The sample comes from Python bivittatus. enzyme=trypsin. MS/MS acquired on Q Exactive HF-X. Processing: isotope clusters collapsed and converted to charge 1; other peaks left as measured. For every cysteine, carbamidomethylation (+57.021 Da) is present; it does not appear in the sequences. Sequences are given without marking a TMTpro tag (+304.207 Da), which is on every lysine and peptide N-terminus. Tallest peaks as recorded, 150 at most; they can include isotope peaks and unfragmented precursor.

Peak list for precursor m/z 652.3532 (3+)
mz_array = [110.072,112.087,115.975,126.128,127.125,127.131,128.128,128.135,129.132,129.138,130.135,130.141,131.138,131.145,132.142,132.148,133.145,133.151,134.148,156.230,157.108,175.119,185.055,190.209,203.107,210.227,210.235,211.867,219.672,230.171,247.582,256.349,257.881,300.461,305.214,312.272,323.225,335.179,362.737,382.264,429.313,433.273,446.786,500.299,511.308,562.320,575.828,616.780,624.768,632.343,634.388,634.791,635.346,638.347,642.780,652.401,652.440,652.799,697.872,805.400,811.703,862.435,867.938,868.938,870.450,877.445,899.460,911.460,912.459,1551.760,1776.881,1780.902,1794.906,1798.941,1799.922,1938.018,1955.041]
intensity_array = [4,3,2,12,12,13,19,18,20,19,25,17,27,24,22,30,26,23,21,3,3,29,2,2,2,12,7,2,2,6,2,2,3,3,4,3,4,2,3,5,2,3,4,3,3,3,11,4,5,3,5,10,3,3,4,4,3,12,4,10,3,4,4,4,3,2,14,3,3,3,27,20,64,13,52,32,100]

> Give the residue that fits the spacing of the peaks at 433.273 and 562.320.
The match is glutamate (E): gap 129.047, residue mass 129.043.

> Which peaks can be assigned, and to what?
ion	m/z
y1	175.119
y3²⁺	382.264
y4²⁺	446.786
y5²⁺	511.308
y6²⁺	575.828
b1	433.273
b2	562.320
b4	805.400
y1-H2O	157.108
prec	1955.041
immonium R-NH3	112.087
whole tag	305.214
reporter	126.128
reporter	127.125
reporter	127.131
reporter	128.128
reporter	128.135
reporter	129.132
reporter	129.138
reporter	130.135
reporter	130.141
reporter	131.138
reporter	131.145
reporter	132.142
reporter	132.148
reporter	133.145
reporter	133.151
reporter	134.148

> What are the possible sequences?
1) QEQDEEEKRR (secure, 99%)

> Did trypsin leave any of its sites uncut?
The number of missed sites is 2: after K8 and R9.

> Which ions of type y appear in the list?
y1, y3, y4, y5 and y6.

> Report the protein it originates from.
Large ribosomal subunit protein mL52 (MRPL52, A0A9F2R4Q5), residues 103 to 112.

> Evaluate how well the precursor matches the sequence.
Theory gives m/z 652.3528; the error is then +0.6 ppm.